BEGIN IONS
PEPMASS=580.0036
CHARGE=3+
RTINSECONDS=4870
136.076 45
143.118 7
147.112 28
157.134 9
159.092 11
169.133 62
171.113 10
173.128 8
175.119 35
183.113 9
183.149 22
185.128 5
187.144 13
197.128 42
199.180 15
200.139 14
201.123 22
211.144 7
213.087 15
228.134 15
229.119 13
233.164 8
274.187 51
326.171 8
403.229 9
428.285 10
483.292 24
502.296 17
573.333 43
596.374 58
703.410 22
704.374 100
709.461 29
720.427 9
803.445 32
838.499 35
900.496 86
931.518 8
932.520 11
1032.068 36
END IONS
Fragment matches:
175.119: y1 +R
274.187: y2 +V
403.229: y3 +E
502.296: y4 +V
573.333: y5 +A
704.374: y6 +M
803.445: y7 +V
900.496: y8 +P
200.139: b2 +KA
483.292: b5 +SPV
596.374: b6 +L
709.461: b7 +L
838.499: b8 +E
183.113: b2-NH3
143.118: AV-CO internal
169.133: PV-CO internal
171.113: AV internal
197.128: PV internal
201.123: VE-CO internal
229.119: VE internal
326.171: EPV internal
Top hit: KASPVLLEPVMAVEVR - confident, 99%
Modified residues: none | Chemical formula: C78H136N20O22S | Calculated monoisotopic mass: 1736.9859 Da | Matched intensity: 70% | Cleavages seen: 12 of 15 | Observed mass: 1736.989 Da

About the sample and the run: enzyme=trypsin. Acquisition instrument: Q Exactive.